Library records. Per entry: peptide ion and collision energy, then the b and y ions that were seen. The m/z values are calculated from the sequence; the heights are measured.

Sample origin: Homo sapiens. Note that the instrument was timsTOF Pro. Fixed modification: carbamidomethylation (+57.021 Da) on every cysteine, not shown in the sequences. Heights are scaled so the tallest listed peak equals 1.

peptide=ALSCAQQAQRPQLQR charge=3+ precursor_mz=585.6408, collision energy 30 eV
ion 272.160: 0.444 "b3"
ion 498.789: 0.483 "y8²⁺"
ion 544.320: 0.411 "y4"
ion 562.818: 0.633 "y9²⁺"
ion 626.847: 0.328 "y10²⁺"
ion 641.373: 0.339 "y5"
ion 662.366: 0.505 "y11²⁺"
ion 742.381: 0.750 "y12²⁺"
ion 785.897: 1.000 "y13²⁺"
ion 790.902: 0.556 "b14²⁺"

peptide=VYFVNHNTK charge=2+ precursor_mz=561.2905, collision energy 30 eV
ion 263.139: 0.713 "b2"
ion 362.203: 1.000 "y3"
ion 499.262: 0.812 "y4"
ion 613.305: 0.549 "y5"
ion 712.374: 0.467 "y6"
ion 859.442: 0.385 "y7"
ion 1022.505: 0.238 "y8"

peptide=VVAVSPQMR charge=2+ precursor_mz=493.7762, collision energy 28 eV
ion 531.271: 0.432 "y4"
ion 618.303: 0.700 "y5"
ion 717.371: 0.348 "y6"
ion 788.408: 1.000 "y7"
ion 812.433: 0.192 "b8"
ion 887.477: 0.220 "y8"

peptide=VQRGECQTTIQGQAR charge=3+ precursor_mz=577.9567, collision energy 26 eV
ion 228.134: 0.153 "b2"
ion 246.156: 0.319 "y2"
ion 280.151: 0.501 "y5²⁺"
ion 365.669: 0.120 "b6²⁺"
ion 374.215: 0.409 "y3"
ion 384.235: 0.282 "b3"
ion 387.217: 0.269 "y7²⁺"
ion 429.698: 0.641 "b7²⁺"
ion 431.236: 0.485 "y4"
ion 441.257: 0.292 "b4"
ion 480.222: 0.339 "b8²⁺"
ion 530.746: 0.345 "b9²⁺"
ion 559.295: 1.000 "y5"
ion 570.299: 0.183 "b5"
ion 587.288: 0.316 "b10²⁺"
ion 672.379: 0.326 "y6"
ion 674.817: 0.412 "y12²⁺"
ion 679.828: 0.252 "b12²⁺"
ion 730.330: 0.252 "b6"
ion 752.868: 0.226 "y13²⁺"
ion 773.426: 0.326 "y7"
ion 816.897: 0.259 "y14²⁺"
ion 858.389: 0.100 "b7"
ion 874.474: 0.173 "y8"
ion 959.436: 0.229 "b8"
ion 1060.484: 0.216 "b9"
ion 1173.568: 0.193 "b10"

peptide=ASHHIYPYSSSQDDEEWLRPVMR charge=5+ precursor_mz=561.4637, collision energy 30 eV
ion 251.644: 0.498 "y4²⁺"
ion 306.159: 0.216 "y2"
ion 329.694: 0.493 "y5²⁺"
ion 355.174: 0.281 "b6²⁺"
ion 386.237: 0.437 "y6²⁺"
ion 403.701: 1.000 "b7²⁺"
ion 405.228: 0.450 "y3"
ion 433.194: 0.260 "b4"
ion 479.276: 0.563 "y7²⁺"
ion 485.233: 0.506 "b8²⁺"
ion 502.281: 0.398 "y4"
ion 543.797: 0.251 "y8²⁺"
ion 546.278: 0.342 "b5"
ion 608.319: 0.480 "y9²⁺"
ion 658.382: 0.229 "y5"
ion 665.832: 0.147 "y10²⁺"
ion 709.342: 0.987 "b6"
ion 723.346: 0.485 "y11²⁺"
ion 787.375: 0.437 "y12²⁺"
ion 806.394: 0.325 "b7"
ion 969.458: 0.134 "b8"
ion 1056.490: 0.229 "b9"
ion 1143.522: 0.195 "b10"

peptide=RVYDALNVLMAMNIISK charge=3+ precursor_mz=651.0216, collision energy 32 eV
ion 460.313: 1.000 "y4"
ion 534.267: 0.300 "b4"
ion 588.316: 0.300 "b10²⁺"
ion 605.304: 0.275 "b5"
ion 746.376: 0.608 "b13²⁺"
ion 832.431: 0.417 "b7"
ion 931.500: 0.483 "b8"

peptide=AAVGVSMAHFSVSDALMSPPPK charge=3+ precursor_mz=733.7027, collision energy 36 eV
ion 244.166: 0.441 "y2"
ion 299.171: 0.406 "b4"
ion 341.218: 0.349 "y3"
ion 398.240: 0.495 "b5"
ion 438.271: 1.000 "y4"
ion 485.272: 0.214 "b6"
ion 525.303: 0.395 "y5"
ion 656.344: 0.359 "y6"
ion 680.322: 0.281 "b14²⁺"
ion 756.879: 0.366 "y14²⁺"
ion 769.428: 0.317 "y7"
ion 772.382: 0.242 "b16²⁺"
ion 792.398: 0.484 "y15²⁺"
ion 840.465: 0.217 "y8"
ion 857.918: 0.334 "y16²⁺"
ion 901.434: 0.256 "y17²⁺"
ion 950.968: 0.281 "y18²⁺"
ion 955.492: 0.224 "y9"
ion 971.477: 0.281 "b10"
ion 979.479: 0.744 "y19²⁺"
ion 1029.013: 0.128 "y20²⁺"
ion 1042.524: 0.064 "y10"
ion 1058.509: 0.167 "b11"
ion 1064.532: 0.146 "y21²⁺"
ion 1375.693: 0.299 "y13"

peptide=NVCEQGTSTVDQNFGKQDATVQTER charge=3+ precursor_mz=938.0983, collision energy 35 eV
ion 374.149: 0.504 "b3"
ion 405.209: 0.867 "y3"
ion 503.192: 0.734 "b4"
ion 533.268: 0.620 "y4"
ion 631.250: 0.407 "b5"
ion 632.336: 0.611 "y5"
ion 688.272: 0.805 "b6"
ion 733.384: 0.628 "y6"
ion 789.320: 0.734 "b7"
ion 804.421: 0.478 "y7"
ion 868.914: 0.770 "y15²⁺"
ion 876.352: 0.611 "b8"
ion 883.394: 0.726 "b16²⁺"
ion 918.448: 0.531 "y16²⁺"
ion 919.448: 0.292 "y8"
ion 968.972: 0.991 "y17²⁺"
ion 1012.488: 0.602 "y18²⁺"
ion 1063.011: 0.425 "y19²⁺"
ion 1091.522: 0.912 "y20²⁺"
ion 1155.552: 1.000 "y21²⁺"
ion 1220.073: 0.301 "y22²⁺"
ion 1300.088: 0.734 "y23²⁺"

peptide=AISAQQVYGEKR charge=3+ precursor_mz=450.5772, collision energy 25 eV
ion 303.214: 0.273 "y2"
ion 376.208: 0.566 "y6²⁺"
ion 432.257: 0.302 "y3"
ion 489.278: 0.161 "y4"
ion 539.786: 0.317 "y9²⁺"
ion 583.302: 0.356 "y10²⁺"
ion 639.844: 1.000 "y11²⁺"
ion 652.341: 0.824 "y5"
ion 698.383: 0.137 "b7"
ion 751.410: 0.678 "y6"
ion 879.468: 0.293 "y7"
ion 1007.527: 0.093 "y8"
ion 1078.564: 0.268 "y9"

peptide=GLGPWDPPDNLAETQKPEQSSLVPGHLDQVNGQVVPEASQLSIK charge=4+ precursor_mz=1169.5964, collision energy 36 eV
ion 511.266: 0.526 "b5"
ion 536.306: 0.969 "y10²⁺"
ion 588.372: 0.443 "y5"
ion 626.293: 1.000 "b6"
ion 675.404: 0.608 "y6"
ion 678.380: 0.784 "y13²⁺"
ion 723.346: 0.773 "b7"
ion 735.402: 0.814 "y14²⁺"
ion 972.536: 0.629 "y9"
ion 1071.604: 0.691 "y10"
ion 1170.673: 0.423 "y11"
ion 1230.606: 0.959 "b23²⁺"
ion 1355.753: 0.464 "y13"

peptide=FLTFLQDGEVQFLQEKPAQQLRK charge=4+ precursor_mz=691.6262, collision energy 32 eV
ion 261.160: 0.514 "b2"
ion 303.214: 0.419 "y2"
ion 362.207: 0.447 "b3"
ion 416.298: 0.503 "y3"
ion 420.756: 0.721 "y7²⁺"
ion 484.804: 0.447 "y8²⁺"
ion 509.276: 0.330 "b4"
ion 549.325: 0.547 "y9²⁺"
ion 613.354: 0.497 "y10²⁺"
ion 622.360: 0.335 "b5"
ion 669.896: 1.000 "y11²⁺"
ion 672.415: 0.262 "y5"
ion 743.430: 0.682 "y12²⁺"
ion 743.452: 0.520 "y6"
ion 750.419: 0.385 "b6"
ion 807.460: 0.262 "y13²⁺"
ion 840.505: 0.978 "y7"
ion 856.994: 0.268 "y14²⁺"
ion 865.445: 0.291 "b7"
ion 921.515: 0.575 "y15²⁺"
ion 968.600: 0.357 "y8"
ion 1007.539: 0.508 "y17²⁺"
ion 1051.510: 0.285 "b9"
ion 1071.569: 0.313 "y18²⁺"
ion 1097.643: 0.218 "y9"
ion 1128.111: 0.251 "y19²⁺"
ion 1225.701: 0.291 "y10"
ion 1278.636: 0.078 "b11"